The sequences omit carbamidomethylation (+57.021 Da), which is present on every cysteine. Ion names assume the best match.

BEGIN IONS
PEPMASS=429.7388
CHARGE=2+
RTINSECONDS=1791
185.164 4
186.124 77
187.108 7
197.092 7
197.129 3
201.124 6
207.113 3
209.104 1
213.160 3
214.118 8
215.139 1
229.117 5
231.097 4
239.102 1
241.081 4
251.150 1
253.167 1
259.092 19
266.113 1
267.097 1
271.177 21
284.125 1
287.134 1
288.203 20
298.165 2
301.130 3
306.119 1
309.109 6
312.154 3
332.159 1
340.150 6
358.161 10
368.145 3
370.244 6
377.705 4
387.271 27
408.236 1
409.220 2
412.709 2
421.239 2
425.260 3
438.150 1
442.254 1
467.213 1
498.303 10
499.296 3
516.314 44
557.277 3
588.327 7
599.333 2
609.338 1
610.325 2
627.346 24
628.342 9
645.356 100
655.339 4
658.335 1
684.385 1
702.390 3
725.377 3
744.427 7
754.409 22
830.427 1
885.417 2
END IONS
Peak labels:
288.20 → y2 +LR
387.27 → y3 +V
516.31 → y4 +E
645.36 → y5 +E
744.43 → y6 +V
214.12 → b2 +NV
271.18 → y2-NH3
370.24 → y3-NH3
498.30 → y4-H2O
627.35 → y5-H2O
197.09 → b2-NH3
186.12 → a2
185.16 → internal VL-CO
201.12 → internal VE-CO
213.16 → internal VL
229.12 → internal VE
231.10 → internal EE-CO
241.08 → internal EE-H2O
259.09 → internal EE
340.15 → internal VEE-H2O
358.16 → internal VEE
Call: NVEEVLR
Confidence in the match: very strong
Modified residues: none; Formula: C36H63N11O13; Theoretical neutral mass: 857.4607 Da; Mass error: +2.8 ppm; Share of listed intensity explained: 77%; Cleavages seen: 5 of 6; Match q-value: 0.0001; Measured neutral mass: 857.463 Da; Order not shown by the fragments: L6-R7

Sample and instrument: The origin of the sample is Leishmania mexicana MHOM/GT/2001/U1103. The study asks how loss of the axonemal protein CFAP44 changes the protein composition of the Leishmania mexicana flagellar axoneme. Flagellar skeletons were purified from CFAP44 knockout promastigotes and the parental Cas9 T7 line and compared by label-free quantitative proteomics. Conditions of this sample: strain: MHOM/GT/2001/U1103 Cas9 T7; material: flagellar skeletons (axonemes) of promastigotes; genotype: parental (Cas9 T7); extract: detergent- and salt-insoluble flagellar skeleton fraction. Digestion enzyme: trypsin. MS2 spectra: HCD, acquired on Q Exactive.